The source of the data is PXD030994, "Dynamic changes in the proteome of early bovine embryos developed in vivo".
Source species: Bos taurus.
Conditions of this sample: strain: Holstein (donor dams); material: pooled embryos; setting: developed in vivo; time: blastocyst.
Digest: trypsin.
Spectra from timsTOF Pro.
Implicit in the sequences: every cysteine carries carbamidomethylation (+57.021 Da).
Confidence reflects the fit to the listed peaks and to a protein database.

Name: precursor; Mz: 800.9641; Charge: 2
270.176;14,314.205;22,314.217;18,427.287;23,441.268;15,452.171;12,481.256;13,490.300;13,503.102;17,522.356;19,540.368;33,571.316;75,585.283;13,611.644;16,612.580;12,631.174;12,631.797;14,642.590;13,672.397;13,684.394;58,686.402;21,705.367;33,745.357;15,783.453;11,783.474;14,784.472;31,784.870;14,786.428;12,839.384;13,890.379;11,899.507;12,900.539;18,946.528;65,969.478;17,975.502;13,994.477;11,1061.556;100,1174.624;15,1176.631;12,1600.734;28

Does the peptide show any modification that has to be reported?
None to report.

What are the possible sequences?
1) LTVLLDYVLPEVAR (secure)

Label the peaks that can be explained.
m/z 314.21: b3
m/z 427.29: b4
m/z 441.27: VLLD internal
m/z 522.36: b5-H2O
m/z 540.37: b5
m/z 571.32: y5
m/z 684.39: y6
m/z 783.47: y7
m/z 899.51: b8-H2O
m/z 946.53: y8
m/z 1061.56: y9
m/z 1174.62: y10

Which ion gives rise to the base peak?
At m/z 1061.556: y9, corresponding to the last 9 residues (DYVLPEVAR), charge 1+.

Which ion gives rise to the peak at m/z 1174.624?
Identity of m/z 1174.624: y10 - the last 10 residues (LDYVLPEVAR), charge 1+.

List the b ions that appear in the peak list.
b3, b4 and b5.